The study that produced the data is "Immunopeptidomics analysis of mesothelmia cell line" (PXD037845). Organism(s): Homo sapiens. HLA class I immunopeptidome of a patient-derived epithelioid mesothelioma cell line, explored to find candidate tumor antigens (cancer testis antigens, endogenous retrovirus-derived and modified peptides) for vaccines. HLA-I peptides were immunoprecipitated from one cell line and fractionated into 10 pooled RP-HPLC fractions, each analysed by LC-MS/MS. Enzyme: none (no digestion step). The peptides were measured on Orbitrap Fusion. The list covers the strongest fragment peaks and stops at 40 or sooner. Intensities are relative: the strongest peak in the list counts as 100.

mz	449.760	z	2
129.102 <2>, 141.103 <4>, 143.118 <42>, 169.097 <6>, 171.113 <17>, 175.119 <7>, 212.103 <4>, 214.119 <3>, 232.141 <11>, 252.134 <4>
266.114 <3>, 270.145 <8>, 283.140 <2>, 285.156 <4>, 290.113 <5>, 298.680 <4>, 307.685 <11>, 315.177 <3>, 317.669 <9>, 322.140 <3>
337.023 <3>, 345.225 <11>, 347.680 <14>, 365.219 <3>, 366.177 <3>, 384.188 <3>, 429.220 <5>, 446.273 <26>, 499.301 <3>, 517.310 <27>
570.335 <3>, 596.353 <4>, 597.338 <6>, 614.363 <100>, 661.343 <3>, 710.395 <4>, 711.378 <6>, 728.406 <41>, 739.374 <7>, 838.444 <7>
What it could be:
#1 AVNPATIGR	very strong, 99%
PTMs: none
Chemical formula: C38H67N13O12
Theoretical neutral mass: 897.5032 Da
Matched intensity: 83%
Backbone bonds with an ion: 7 of 8
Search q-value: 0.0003
Precursor neutral mass: 897.505 Da
Residues the ladder does not order: A1-V2
Annotation:
141.103 internal PA-CO
143.118 a(2)
169.097 internal PA
171.113 b(2)
175.119 y(1)
212.103 internal NP
214.119 internal VN
232.141 y(2)
252.134 internal PAT-H2O
270.145 internal PAT
283.140 internal NPA
285.156 b(3)
298.680 y(6)-H2O 2+
307.685 y(6) 2+
345.225 y(3)
384.188 internal NPAT
446.273 y(4)
499.301 y(5)-H2O
517.310 y(5)
596.353 y(6)-H2O
597.338 y(6)-NH3
614.363 y(6)
710.395 y(7)-H2O
711.378 y(7)-NH3
728.406 y(7)